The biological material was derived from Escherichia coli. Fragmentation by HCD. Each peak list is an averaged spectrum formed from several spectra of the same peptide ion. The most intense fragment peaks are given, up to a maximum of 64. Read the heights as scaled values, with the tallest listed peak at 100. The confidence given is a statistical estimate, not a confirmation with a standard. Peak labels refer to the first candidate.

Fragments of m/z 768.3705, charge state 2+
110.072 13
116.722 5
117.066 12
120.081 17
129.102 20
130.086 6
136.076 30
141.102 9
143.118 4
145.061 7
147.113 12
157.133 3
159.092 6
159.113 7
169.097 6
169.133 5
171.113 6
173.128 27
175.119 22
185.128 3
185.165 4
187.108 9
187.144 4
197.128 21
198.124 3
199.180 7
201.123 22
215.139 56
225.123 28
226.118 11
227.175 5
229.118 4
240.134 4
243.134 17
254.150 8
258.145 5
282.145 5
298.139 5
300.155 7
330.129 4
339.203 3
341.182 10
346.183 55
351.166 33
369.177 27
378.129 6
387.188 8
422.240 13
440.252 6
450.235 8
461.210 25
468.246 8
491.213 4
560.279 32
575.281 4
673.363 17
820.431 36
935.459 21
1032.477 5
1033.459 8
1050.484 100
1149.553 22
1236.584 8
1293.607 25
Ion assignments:
int. GS-CO	117.066
imm F	120.081
int. LG-CO	143.118
int. GS	145.061
int. SV-CO	159.113
int. SV-H2O	169.097
int. LG	171.113
y1+	175.119
int. SV	187.108
a2+	215.139
b2-H2O+	225.123
int. LGS-H2O	240.134
b2+	243.134
int. LGS	258.145
b3-H2O+	282.145
b3+	300.155
int. VN[Deamidated]D	330.129
y3+	346.183
b4-H2O+	369.177
int. N[Deamidated]DF	378.129
b4+	387.188
y4+	461.210
int. N[Deamidated]DFI	491.213
y5+	560.279
y10++	575.281
y6+	673.363
y7+	820.431
y8+	935.459
y9-H2O+	1032.477
y9-NH3+	1033.459
y9+	1050.484
y10+	1149.553
y11+	1236.584
y12+	1293.607
Match: ELGSVN[Deamidated]DFIVDGNR
Conf.: 0.99
PTMs: deamidation on N6 | Calculated mass: 1534.7264 Da | Explained intensity: 66% | Bonds covered: 11 of 13 | Species: Escherichia coli | Order taken from the database: E1-L2, G12-N13